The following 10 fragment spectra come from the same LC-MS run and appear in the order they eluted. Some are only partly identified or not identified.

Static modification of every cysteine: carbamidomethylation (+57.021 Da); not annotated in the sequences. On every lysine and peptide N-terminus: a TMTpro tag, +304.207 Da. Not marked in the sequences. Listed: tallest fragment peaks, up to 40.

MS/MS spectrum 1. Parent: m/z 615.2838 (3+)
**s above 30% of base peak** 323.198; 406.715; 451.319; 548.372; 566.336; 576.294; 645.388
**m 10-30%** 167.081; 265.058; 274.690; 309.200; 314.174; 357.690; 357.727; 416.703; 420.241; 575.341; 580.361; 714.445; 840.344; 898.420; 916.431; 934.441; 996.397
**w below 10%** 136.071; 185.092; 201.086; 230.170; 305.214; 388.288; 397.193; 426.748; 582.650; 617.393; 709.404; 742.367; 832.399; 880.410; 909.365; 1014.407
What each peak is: 451.319: y1 +K, 548.372: y2 +P, 274.690: y2(2+), 406.715: y4(2+) +PS[Phospho], 420.241: b1 +D, 617.393: y3-H3PO4, 309.200: y3-H3PO4(2+), 714.445: y4-H3PO4, 357.727: y4-H3PO4(2+), 576.294: b3-H3PO4, 840.344: b5-H2O, 934.441: b7-H3PO4, 1014.407: b7-H2O, 167.081: int(PS-H2O), 185.092: int(PS), 265.058: int(S[Phospho]P), 305.214: whole tag
Proposed peptide: DSS[Phospho]PSSSPS[Phospho]PK (fairly high, 85%); or DS[Phospho]SPSSSPS[Phospho]PK (very low, 10%)
Same sequence; the site is what is uncertain.
Monoisotopic mass: 1842.8299 Da
Share of listed intensity explained: 48%
Neutral mass: 1842.830 Da

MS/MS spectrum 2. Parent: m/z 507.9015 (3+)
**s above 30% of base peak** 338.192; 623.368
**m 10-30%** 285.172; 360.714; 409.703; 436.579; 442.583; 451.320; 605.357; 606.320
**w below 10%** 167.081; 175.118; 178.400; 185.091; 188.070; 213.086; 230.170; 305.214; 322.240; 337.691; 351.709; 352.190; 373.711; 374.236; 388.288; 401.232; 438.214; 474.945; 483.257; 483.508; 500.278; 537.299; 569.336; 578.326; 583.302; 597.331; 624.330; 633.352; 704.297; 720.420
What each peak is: 451.320: y1 +K, 623.368: y3 +DG, 720.420: y4 +P, 360.714: y4(2+), 605.357: y3-H2O, 351.709: y4-H2O(2+), 537.299: b2-H3PO4, 704.297: b3-H3PO4, 305.214: whole tag
Proposed peptide: S[Phospho]YS[Phospho]PDGK (fairly high, 90%)
Monoisotopic mass: 1520.6810 Da
Share of listed intensity explained: 28%
Neutral mass: 1520.683 Da

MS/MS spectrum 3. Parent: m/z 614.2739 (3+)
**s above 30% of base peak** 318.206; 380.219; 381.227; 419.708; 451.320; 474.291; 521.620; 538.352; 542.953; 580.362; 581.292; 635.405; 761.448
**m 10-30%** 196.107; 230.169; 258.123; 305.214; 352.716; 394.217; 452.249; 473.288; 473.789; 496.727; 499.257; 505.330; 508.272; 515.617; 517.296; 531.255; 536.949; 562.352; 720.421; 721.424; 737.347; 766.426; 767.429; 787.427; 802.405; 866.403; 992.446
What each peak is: 451.320: y1 +K, 538.352: y2 +S, 635.405: y3 +P, 318.206: y3(2+), 802.405: y4 +S[Phospho], 452.249: b1 +M[Oxidation], 581.292: b2 +E, 352.716: y4-H3PO4(2+), 761.448: y5-H3PO4, 381.227: y5-H3PO4(2+), 517.296: b2-CH4SO, 737.347: b4-H3PO4, 305.214: whole tag
Proposed peptide: M[Oxidation]ESS[Phospho]FGS[Phospho]PSK (low, 55%); or M[Oxidation]ES[Phospho]SFGS[Phospho]PSK (low, 45%)
Same sequence; the site is what is uncertain.
Neutral mass: 1839.800 Da

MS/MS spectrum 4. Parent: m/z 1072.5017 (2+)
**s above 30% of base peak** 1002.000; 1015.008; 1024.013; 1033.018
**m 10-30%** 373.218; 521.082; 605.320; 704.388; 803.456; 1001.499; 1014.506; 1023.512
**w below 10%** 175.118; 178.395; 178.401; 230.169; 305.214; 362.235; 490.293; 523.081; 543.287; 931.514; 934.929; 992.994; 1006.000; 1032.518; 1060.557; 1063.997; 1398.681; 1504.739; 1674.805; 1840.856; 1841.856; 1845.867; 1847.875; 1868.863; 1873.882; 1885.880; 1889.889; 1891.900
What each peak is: 175.118: y1 +R, 373.218: y3 +PT, 362.235: b1 +G, 490.293: b2 +Q, 605.320: b3 +D, 704.388: b4 +V, 803.456: b5 +V, 931.514: b6 +Q, 1060.557: b7 +E, 543.287: y5-H3PO4, 1023.512: prec-H3PO4(2+), 305.214: whole tag
Proposed peptide: GQDVVQEWQETS[Phospho]PTR (fairly high, 90%); or GQDVVQEWQET[Phospho]SPTR (very low, 10%)
Same sequence; the site is what is uncertain.
Monoisotopic mass: 2142.9908 Da
Share of listed intensity explained: 21%
Neutral mass: 2142.989 Da

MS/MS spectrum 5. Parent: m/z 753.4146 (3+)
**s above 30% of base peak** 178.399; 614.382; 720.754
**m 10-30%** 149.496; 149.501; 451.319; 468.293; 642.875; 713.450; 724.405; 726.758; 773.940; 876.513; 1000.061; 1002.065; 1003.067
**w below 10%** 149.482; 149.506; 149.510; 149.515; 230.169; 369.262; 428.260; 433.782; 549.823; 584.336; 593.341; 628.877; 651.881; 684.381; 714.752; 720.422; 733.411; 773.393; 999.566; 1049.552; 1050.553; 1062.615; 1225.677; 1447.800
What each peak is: 451.319: y1 +K, 614.382: y2 +Y, 713.450: y3 +V, 876.513: y4 +Y, 1062.615: y6 +SV, 1225.677: y7 +Y, 369.262: b1(2+) +K, 433.782: b2(2+) +E, 773.393: b7(2+), 468.293: b3-H3PO4(2+), 549.823: b4-H3PO4(2+), 593.341: b5-H3PO4(2+), 642.875: b6-H3PO4(2+), 1447.800: b7-H3PO4, 724.405: b7-H3PO4(2+), 773.940: b8-H3PO4(2+), 720.754: prec-H3PO4(3+)
Proposed peptide: KES[Phospho]YSVYVYK (high, 99%)
Monoisotopic mass: 2257.2217 Da
Share of listed intensity explained: 54%
Neutral mass: 2257.222 Da

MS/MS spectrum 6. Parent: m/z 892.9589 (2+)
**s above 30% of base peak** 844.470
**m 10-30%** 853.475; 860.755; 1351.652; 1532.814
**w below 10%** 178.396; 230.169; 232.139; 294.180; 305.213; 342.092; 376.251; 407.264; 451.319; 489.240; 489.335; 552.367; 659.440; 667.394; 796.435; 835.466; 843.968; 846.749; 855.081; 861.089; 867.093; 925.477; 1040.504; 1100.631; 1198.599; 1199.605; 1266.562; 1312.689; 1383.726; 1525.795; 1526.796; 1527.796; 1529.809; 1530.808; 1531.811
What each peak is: 232.139: y2 +GR, 489.240: y4 +QE, 376.251: b1 +A, 489.335: b2 +L, 659.440: b4 +GL, 1198.599: y11-H3PO4, 843.968: prec-H3PO4(2+), 305.213: whole tag
Proposed peptide: ALGLEES[Phospho]LVQEGR (fairly high, 90%)
Monoisotopic mass: 1783.9042 Da
Share of listed intensity explained: 7%
Neutral mass: 1783.903 Da

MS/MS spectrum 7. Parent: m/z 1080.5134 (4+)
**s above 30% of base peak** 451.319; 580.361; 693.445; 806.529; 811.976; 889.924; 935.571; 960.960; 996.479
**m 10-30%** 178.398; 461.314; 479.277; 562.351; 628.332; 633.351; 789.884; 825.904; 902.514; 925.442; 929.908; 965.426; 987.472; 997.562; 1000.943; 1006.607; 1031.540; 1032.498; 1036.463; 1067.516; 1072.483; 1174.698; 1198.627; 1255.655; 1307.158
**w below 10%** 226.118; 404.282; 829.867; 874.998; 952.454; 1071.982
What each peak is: 451.319: y1 +K, 580.361: y2 +E, 693.445: y3 +L, 806.529: y4 +L, 935.571: y5 +E, 1006.607: y6 +A, 1174.698: y8 +PA, 996.479: y17(2+), 461.314: b1 +R, 829.867: b11(2+), 929.908: b13(2+) +AE, 965.426: b14(2+) +A, 1000.943: b15(2+) +A, 1036.463: b16(2+) +A, 1071.982: b17(2+) +A, 562.351: y2-H2O, 902.514: b5-H3PO4, 987.472: b16-H3PO4(2+), 226.118: int(PQ), 1072.483: b17(2+) isotope
Proposed peptide: RPQFS[Phospho]PTGDCQAEAAAAANGTGGEEDDGPAAELLEK (medium, 75%); or RPQFSPTGDCQAEAAAAANGT[Phospho]GGEEDDGPAAELLEK (very low, 5%)
Same sequence; the site is what is uncertain.
Neutral mass: 4318.024 Da

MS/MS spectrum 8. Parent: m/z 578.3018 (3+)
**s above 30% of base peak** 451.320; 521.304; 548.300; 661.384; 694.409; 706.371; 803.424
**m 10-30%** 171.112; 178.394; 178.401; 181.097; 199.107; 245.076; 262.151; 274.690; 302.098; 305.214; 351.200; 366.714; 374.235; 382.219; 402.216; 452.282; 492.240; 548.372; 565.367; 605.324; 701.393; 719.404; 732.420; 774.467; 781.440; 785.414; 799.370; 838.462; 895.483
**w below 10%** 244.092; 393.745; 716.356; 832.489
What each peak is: 262.151: y2 +SR, 492.240: y4 +TE, 605.324: y5 +L, 706.371: y6 +T, 803.424: y7 +P, 402.216: y7(2+), 785.414: y7-H2O, 521.304: b2-H3PO4, 719.404: b4-H3PO4, 799.370: b4-H2O, 832.489: b5-H3PO4, 305.214: whole tag
Proposed peptide: S[Phospho]FPTLPTLTESR (high, 98%)
Monoisotopic mass: 1731.8769 Da
Share of listed intensity explained: 39%
Neutral mass: 1731.884 Da

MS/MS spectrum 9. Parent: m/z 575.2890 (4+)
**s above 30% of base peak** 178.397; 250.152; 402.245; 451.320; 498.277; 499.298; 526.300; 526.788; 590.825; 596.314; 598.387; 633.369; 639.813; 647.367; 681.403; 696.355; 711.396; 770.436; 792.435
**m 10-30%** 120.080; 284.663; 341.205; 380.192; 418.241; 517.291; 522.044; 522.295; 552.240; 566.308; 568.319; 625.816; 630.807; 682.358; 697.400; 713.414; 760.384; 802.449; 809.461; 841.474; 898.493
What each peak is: 402.245: y4, 499.298: y5 +P, 250.152: y5(2+), 639.813: b8(2+), 696.355: b9(2+) +L, 760.384: b10(2+) +Q, 568.319: y6-H3PO4, 284.663: y6-H3PO4(2+), 681.403: y7-H3PO4, 341.205: y7-H3PO4(2+), 809.461: y8-H3PO4, 625.816: y11-H2O(2+), 418.241: b5-H3PO4(2+), 517.291: b7-H3PO4(2+), 590.825: b8-H3PO4(2+), 630.807: b8-H2O(2+), 647.367: b9-H3PO4(2+), 711.396: b10-H3PO4(2+), 120.080: immonium F
Proposed peptide: AS[Phospho]FSRPTFLQLS[Phospho]PGGLR (medium, 65%); or ASFS[Phospho]RPTFLQLS[Phospho]PGGLR (very low, 30%)
Same sequence; the site is what is uncertain.
Neutral mass: 2297.127 Da

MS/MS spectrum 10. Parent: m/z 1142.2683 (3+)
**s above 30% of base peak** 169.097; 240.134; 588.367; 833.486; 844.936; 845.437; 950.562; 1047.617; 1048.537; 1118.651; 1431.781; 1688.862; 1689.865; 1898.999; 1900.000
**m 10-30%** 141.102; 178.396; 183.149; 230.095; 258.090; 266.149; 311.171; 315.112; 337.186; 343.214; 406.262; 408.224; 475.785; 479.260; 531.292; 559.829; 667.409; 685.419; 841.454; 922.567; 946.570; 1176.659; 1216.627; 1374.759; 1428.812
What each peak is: 833.486: y7, 946.570: y8 +I, 1047.617: y9 +T, 1176.659: y10 +E, 1374.759: y12 +PT, 1431.781: y13 +G, 1688.862: y15 +PC, 844.936: y15(2+), 1898.999: y17 +PL, 406.262: b1 +T, 1048.537: b7, 1216.627: b9 +PA, 588.367: b3-H3PO4, 685.419: b4-H3PO4, 950.562: b7-H3PO4, 1118.651: b9-H3PO4, 1428.812: b13-H3PO4, 141.102: int(PA-CO), 169.097: int(PA), 230.095: int(PC-CO), 240.134: int(APA), 258.090: int(PC), 266.149: int(PPA), 311.171: int(APAA), 315.112: int(PCG), 337.186: int(PAPA), 408.224: int(PAPAA), 479.260: int(PAPAAA), 531.292: int(PPPAPA), 845.437: y15(2+) isotope, 1689.865: y15 isotope, 1900.000: y17 isotope
Proposed peptide: TIS[Phospho]PPPAPAPAAAPLPCGPTETIPSFLLTR (fairly high, 90%)
Monoisotopic mass: 3423.7838 Da
Share of listed intensity explained: 90%
Neutral mass: 3423.783 Da

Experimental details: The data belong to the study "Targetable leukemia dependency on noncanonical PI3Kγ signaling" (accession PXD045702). Species sampled: Homo sapiens. Sample conditions: extract: phosphopeptide enrichment (Fe-NTA). The protease here was trypsin. Instrument: Orbitrap Fusion Lumos (fragmentation by HCD).